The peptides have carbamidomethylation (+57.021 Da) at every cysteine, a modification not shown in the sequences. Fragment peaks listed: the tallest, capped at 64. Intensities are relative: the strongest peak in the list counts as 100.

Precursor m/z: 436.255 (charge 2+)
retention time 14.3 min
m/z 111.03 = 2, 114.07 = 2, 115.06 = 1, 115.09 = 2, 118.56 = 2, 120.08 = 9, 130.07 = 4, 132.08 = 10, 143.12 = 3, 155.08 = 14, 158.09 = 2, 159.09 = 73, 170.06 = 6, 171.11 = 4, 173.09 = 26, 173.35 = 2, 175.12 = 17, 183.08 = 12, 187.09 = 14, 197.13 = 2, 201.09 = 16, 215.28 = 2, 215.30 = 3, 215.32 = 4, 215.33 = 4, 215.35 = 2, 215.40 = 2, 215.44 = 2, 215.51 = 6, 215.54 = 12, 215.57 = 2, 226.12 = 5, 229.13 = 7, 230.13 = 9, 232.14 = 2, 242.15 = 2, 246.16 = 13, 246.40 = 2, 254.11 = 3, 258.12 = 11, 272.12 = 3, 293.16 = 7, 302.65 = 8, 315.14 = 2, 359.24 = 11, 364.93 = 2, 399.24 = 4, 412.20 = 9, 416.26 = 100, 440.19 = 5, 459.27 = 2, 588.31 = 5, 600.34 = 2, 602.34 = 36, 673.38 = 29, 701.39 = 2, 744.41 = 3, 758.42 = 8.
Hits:
#1 IGIENIGR - probable
Bonds covered: 6 of 7 | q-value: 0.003 | Organism: Brachypodium distachyon
What each peak is:
143.12  a2
158.09  y1-NH3
171.11  b2
175.12  y1
232.14  y2
459.27  y4
588.31  y5
701.39  y6
758.42  y7
Apparently also in the isolation window: EAAWGLAR [z=2] - b2 201.09, y2 246.16, b3 272.12, y3 359.24, y4 416.26, y5 602.34, y6 673.38, y7 744.41

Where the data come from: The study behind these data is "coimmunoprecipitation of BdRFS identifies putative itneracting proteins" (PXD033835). Sample: Brachypodium distachyon. Conditions of this sample: material: leaf; health: healthy; extract: co-immunoprecipitation eluate, in-gel trypsin digest. Protein digestion was performed with trypsin. The spectra come from Q Exactive HF, and fragmentation was by HCD.